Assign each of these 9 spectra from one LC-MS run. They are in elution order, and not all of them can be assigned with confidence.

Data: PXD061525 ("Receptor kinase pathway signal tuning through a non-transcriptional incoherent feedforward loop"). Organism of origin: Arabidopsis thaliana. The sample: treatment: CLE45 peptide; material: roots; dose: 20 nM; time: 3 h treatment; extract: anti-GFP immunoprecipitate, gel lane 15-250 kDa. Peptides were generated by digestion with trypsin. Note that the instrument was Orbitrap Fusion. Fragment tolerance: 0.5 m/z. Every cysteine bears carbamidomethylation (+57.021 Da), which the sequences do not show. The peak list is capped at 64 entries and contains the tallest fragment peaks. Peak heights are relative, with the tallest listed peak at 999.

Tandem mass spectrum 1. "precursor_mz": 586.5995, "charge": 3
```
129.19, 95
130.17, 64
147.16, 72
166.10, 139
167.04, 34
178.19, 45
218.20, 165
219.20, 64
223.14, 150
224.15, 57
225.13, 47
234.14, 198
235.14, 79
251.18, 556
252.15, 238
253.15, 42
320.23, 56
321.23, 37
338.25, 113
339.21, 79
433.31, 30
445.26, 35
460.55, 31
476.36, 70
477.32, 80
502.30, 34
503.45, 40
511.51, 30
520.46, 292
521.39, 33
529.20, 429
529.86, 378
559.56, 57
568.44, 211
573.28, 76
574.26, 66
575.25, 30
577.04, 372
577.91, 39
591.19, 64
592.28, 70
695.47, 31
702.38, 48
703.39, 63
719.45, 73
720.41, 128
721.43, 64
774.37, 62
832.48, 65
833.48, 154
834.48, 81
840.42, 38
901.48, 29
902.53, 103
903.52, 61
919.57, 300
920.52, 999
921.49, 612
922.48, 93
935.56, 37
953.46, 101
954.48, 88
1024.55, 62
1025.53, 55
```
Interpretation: TSGSNDDELYTELWK
Confidence: doubtful
Other contenders: GCREITDLGM(+15.99)EDFAK (doubtful)
Another sequence also explains some of the peaks.
Matched peaks, assuming the first:
mz,ion
129.19,y1-H2O
147.16,y1
218.20,a3
592.28,b11(2+)
919.57,b9

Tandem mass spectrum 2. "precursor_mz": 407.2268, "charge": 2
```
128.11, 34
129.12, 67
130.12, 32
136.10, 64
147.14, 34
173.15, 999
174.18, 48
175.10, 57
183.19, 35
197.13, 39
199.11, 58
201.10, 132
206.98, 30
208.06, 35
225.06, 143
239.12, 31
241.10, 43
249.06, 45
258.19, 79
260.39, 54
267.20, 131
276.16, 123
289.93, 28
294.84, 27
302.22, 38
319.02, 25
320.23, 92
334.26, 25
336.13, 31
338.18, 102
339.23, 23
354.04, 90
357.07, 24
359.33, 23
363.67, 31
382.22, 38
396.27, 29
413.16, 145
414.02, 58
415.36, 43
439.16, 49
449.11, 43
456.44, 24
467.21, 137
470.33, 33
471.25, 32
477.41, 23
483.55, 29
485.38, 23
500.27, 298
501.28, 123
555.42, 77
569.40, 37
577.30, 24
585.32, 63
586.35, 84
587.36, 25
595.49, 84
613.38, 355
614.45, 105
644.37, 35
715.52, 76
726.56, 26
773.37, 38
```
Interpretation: SLLSHEK
Confidence: fairly confident
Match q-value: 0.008
Matched peaks:
mz,ion
129.12,y1-H2O
147.14,y1
173.15,a2
183.19,b2-H2O
201.10,b2
258.19,y2-H2O
276.16,y2
413.16,y3
500.27,y4
501.28,y4+i
613.38,y5
614.45,y5+i

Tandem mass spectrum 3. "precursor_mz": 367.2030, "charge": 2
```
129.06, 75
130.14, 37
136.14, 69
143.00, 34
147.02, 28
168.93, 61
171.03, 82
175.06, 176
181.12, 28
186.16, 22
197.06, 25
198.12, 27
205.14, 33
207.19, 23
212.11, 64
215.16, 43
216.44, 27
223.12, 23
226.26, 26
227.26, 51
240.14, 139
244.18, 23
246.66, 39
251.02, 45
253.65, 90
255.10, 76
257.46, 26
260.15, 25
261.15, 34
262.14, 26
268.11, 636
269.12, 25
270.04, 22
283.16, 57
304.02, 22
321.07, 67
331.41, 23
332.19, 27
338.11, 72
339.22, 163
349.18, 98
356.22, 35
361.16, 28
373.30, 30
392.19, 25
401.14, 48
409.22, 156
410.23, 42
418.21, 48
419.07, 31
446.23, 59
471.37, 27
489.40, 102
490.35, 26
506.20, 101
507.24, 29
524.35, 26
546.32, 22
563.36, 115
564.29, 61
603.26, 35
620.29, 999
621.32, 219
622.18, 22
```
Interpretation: IGGPAYR
Confidence: confident
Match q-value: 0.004
Matched peaks:
mz,ion
171.03,b2
175.06,y1
253.65,y4(2+)
321.07,y2-NH3
338.11,y2
392.19,y3-NH3
409.22,y3
410.23,y3+i
506.20,y4
507.24,y4+i
563.36,y5
603.26,y6-NH3
620.29,y6
621.32,y6+i

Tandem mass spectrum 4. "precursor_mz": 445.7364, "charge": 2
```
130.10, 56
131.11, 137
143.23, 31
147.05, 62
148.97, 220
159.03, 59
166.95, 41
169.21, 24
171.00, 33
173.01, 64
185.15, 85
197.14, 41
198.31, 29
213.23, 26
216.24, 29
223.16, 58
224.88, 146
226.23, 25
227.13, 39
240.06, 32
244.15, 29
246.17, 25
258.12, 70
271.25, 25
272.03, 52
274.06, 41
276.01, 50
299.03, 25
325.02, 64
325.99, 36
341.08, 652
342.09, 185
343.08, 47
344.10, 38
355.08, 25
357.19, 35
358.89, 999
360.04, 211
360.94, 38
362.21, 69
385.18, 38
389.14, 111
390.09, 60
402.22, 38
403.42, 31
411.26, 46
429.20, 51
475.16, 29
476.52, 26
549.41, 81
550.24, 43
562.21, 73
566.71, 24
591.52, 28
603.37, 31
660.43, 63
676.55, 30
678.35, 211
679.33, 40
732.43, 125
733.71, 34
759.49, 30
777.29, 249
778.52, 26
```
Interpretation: IVECLEK
Confidence: fairly confident
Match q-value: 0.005
Matched peaks:
mz,ion
147.05,y1
185.15,a2
213.23,b2
258.12,y2-H2O
276.01,y2
342.09,b3
389.14,y3
678.35,y5
679.33,y5+i
777.29,y6

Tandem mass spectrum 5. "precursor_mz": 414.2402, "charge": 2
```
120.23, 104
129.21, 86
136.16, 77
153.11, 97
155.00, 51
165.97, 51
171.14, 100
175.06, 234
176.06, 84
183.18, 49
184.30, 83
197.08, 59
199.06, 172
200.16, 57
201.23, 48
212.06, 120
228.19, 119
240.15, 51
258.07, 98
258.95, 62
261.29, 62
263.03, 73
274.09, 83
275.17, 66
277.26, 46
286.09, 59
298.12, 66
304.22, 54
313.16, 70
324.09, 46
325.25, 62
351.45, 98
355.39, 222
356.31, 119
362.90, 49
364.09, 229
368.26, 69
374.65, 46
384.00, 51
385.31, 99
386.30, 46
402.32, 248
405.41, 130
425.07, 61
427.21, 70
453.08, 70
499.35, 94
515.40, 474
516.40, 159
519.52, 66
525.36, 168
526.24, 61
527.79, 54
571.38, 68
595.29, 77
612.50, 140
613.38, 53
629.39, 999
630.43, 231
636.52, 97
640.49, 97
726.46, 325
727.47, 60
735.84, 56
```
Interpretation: TPNIQVR
Confidence: fairly confident
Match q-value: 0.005
Matched peaks:
mz,ion
171.14,a2
175.06,y1
199.06,b2
274.09,y2
313.16,b3
385.31,y3-NH3
402.32,y3
405.41,parent-H2O(2+)
515.40,y4
516.40,y4+i
629.39,y5
630.43,y5+i
726.46,y6
727.47,y6+i

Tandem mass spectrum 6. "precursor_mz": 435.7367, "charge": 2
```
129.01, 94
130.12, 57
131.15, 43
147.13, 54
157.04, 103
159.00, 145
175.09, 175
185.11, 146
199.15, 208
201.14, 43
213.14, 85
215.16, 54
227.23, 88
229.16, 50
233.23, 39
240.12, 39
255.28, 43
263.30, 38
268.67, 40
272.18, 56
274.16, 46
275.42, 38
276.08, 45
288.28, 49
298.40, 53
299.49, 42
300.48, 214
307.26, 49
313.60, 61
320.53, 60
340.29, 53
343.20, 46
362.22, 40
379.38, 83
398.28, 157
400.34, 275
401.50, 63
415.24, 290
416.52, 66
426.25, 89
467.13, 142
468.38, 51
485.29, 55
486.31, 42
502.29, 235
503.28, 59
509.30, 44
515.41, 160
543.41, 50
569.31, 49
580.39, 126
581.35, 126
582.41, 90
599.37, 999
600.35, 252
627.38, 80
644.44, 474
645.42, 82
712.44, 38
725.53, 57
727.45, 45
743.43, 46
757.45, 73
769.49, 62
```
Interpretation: unknown

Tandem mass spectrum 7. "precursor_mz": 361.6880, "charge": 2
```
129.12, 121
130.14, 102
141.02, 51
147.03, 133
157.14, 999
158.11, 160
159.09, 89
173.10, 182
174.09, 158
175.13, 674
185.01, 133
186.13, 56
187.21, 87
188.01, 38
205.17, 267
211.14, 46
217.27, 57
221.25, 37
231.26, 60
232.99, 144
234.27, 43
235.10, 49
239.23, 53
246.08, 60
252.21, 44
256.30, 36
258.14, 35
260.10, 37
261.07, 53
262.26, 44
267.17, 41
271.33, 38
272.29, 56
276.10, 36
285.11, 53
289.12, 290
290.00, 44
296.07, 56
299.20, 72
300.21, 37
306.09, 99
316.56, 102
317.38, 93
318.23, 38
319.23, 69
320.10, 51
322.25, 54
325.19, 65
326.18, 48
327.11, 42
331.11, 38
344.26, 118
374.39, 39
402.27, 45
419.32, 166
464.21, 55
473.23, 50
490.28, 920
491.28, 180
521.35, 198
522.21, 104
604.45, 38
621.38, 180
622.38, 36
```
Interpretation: RYGGGGR
Confidence: tentative
Other contenders: SSNISSK (doubtful)
Another sequence also explains some of the peaks.
Matched peaks, assuming the first:
mz,ion
129.12,a1
157.14,y1-H2O
175.13,y1
289.12,y3
473.23,b5-H2O

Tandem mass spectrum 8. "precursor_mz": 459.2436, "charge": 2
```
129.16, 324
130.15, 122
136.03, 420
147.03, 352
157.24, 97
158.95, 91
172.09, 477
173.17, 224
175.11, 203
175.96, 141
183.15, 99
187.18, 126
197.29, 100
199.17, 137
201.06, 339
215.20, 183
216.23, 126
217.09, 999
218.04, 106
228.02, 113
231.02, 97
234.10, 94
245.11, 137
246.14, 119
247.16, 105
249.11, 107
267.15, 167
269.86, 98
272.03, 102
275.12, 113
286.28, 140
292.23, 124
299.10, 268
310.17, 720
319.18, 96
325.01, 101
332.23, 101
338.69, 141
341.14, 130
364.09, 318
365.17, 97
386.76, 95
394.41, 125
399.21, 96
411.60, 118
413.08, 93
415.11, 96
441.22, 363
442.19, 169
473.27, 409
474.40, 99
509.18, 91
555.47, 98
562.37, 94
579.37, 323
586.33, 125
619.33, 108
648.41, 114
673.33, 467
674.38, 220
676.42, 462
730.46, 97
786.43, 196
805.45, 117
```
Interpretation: MISIYYK
Confidence: tentative
Other contenders: MLSLYYK (tentative)
The I/L forms fit the peaks equally well.
Matched peaks, assuming the first:
mz,ion
129.16,y1-H2O
136.03,Y immonium
147.03,y1
217.09,a2
245.11,b2
310.17,y2
332.23,b3
473.27,y3
474.40,y3+i
586.33,y4
673.33,y5
674.38,y5+i
786.43,y6

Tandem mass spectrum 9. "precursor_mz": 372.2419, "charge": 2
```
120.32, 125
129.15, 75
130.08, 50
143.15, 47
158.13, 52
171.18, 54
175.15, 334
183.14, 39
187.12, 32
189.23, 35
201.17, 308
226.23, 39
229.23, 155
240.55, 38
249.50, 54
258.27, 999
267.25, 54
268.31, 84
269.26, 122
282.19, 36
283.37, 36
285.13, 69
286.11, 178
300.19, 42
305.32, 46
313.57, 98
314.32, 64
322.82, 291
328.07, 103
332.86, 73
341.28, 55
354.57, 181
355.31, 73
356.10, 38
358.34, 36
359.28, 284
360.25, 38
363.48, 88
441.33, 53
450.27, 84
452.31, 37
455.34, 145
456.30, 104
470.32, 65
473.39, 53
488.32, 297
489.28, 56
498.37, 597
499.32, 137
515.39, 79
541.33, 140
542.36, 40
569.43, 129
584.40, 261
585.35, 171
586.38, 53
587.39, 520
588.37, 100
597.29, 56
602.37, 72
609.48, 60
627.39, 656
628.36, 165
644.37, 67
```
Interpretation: no peptide assigned